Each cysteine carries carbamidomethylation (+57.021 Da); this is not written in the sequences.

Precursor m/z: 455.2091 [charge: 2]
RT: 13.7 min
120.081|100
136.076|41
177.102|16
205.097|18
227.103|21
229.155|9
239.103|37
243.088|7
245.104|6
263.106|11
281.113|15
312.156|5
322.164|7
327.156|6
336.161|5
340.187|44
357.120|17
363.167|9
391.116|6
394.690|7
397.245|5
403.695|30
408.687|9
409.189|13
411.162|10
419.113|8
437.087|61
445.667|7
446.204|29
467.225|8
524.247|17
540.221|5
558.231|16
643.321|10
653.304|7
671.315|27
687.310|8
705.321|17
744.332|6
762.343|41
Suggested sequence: FGTDHIYG, probability 99%
Elemental formula: C42H56N10O13; Calculated mass: 908.4028 Da; Mass error: +0.9 ppm; Bonds covered: 4 of 7; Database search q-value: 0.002; Source protein: Alpha-N-acetylglucosaminidase (NAGLU, P54802); Protein positions: 303-310; Species: Homo sapiens; Order not fixed by the main ion series: T3-H5, Y7-G8
Annotated peaks:
- 120.081: imm. F
- 762.343: y7
- 136.076: imm. Y
- 239.103: y2
- 446.204: p-H2O++
- 671.315: b6
- 205.097: b2
- 705.321: y6
- 177.102: a2
- 558.231: b5
- 643.321: a6
- 411.162: int GTDH
- 408.687: b7-H2O++
- 467.225: int TDHI
- 687.310: y6-H2O
- 653.304: b6-H2O
- 744.332: y7-H2O
- 327.156: b6-H2O++
- 336.161: b6++
- 540.221: b5-H2O

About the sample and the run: Taxon: Homo sapiens. Enzyme: none (no digestion step). The fragments were produced by HCD.